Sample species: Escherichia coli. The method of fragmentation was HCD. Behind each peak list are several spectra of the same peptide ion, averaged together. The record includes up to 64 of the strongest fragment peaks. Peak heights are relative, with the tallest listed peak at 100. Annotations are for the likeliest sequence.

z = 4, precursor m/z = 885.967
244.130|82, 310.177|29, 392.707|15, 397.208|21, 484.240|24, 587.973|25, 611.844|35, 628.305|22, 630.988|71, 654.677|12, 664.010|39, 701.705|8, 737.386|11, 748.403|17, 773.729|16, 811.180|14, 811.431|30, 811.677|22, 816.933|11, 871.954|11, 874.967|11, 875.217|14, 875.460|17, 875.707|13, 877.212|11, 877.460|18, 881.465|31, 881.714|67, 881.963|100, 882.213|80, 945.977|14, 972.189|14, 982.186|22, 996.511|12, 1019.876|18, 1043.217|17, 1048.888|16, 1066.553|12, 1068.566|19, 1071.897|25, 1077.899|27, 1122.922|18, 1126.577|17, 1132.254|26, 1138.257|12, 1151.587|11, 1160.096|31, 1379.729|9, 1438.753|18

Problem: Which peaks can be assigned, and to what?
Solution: 310.177 = y2, 392.707 = b7^2, 397.208 = y3, 484.240 = y4, 587.973 = b16^3, 611.844 = y10^2, 628.305 = b6, 630.988 = b17^3, 664.010 = b18^3, 701.705 = b19^3, 748.403 = b14^2, 773.729 = b21^3, 811.180 = y28^4, 811.431 = b22^3, 816.933 = b15^2, 881.465 = b8, 881.714 = p-NH3^4, 881.963 = y15-NH3^2, 945.977 = b17^2, 982.186 = b26^3, 996.511 = y8, 1019.876 = b27^3, 1048.888 = b28^3, 1077.899 = b29^3, 1132.254 = b30^3, 1151.587 = b21-NH3^2, 1160.096 = b21^2, 1438.753 = y12

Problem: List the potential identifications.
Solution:
  IADRGDRPFVLGPTHEEVITDLIRNELSSYK	99%